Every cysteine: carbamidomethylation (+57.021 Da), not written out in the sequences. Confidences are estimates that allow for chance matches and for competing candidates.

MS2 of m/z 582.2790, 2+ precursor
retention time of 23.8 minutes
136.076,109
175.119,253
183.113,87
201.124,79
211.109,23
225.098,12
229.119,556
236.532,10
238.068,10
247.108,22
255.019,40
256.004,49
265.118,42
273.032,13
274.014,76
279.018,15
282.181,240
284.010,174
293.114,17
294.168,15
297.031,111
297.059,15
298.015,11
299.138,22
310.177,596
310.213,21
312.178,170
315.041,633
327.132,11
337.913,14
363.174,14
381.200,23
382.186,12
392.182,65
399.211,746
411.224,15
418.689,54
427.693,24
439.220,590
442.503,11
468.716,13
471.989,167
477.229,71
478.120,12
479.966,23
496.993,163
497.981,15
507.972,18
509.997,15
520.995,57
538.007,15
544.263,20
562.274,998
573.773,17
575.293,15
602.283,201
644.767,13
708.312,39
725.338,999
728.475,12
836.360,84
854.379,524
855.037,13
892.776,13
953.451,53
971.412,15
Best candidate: [-17.0265]-QVVEYYSHR
Est. probability: 99%
Chemical formula: C53H74N14O16
Precursor error: +2.3 ppm
Protein's organism: Homo sapiens
Observed mass: 1162.543 Da
Order not fixed by the main ion series: Q1-V2
Ions assigned: 175.119 [y1], 312.178 [y2], 399.211 [y3], 562.274 [y4], 725.338 [y5], 363.174 [y5++], 854.379 [y6], 427.693 [y6++], 953.451 [y7], 477.229 [y7++], 211.109 [b2], 310.177 [b3], 439.220 [b4], 602.283 [b5], 294.168 [y2-H2O], 381.200 [y3-H2O], 382.186 [y3-NH3], 544.263 [y4-H2O], 708.312 [y5-NH3], 418.689 [y6-H2O++], 468.716 [y7-NH3++], 183.113 [a2], 282.181 [a3], 411.224 [a4], 201.124 [int(VE-CO)], 225.098 [int(SH)], 229.119 [int(VE)], 265.118 [int(EY-CO)], 293.114 [int(EY)], 299.138 [int(YY-CO)], 327.132 [int(YY)], 392.182 [int(VEY)], 136.076 [Imm-Y]

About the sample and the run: The sample was prepared from Homo sapiens. Digestion enzyme: trypsin. These are HCD spectra.